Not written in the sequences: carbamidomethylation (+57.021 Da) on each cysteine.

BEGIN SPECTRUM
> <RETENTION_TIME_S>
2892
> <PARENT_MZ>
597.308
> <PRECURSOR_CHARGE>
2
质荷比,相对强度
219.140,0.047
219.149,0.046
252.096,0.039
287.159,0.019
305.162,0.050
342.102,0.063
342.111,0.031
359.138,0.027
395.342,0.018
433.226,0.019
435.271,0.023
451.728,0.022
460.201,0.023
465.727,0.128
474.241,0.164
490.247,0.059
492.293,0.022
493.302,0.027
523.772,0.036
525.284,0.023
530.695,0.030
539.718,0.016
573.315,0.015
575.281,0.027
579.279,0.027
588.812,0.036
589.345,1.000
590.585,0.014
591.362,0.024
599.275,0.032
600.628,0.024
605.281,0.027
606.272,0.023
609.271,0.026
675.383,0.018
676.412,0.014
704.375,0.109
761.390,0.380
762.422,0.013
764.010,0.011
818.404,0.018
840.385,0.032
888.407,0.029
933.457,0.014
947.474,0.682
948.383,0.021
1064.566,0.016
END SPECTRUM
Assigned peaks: 219.149: a2, 305.162: y2-NH3, 359.138: internal WGD, 433.226: b3, 435.271: y3, 465.727: y8-NH3++, 474.241: y8++, 490.247: b4, 492.293: y4, 523.772: y9++, 589.345: y5, 605.281: b5, 704.375: y6, 761.390: y7, 947.474: y8
First choice: FVWGDPGIFR, probability 0.99
Modified residues: none
Molecular formula: C59H80N14O13
Bond coverage: 7 of 9
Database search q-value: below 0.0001
Measured neutral mass: 1192.601 Da

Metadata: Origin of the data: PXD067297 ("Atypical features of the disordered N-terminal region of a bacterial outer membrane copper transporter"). The sample was prepared from Caulobacter vibrioides NA1000. The peptides come from proteins digested with trypsin. The measurements were made on timsTOF Pro.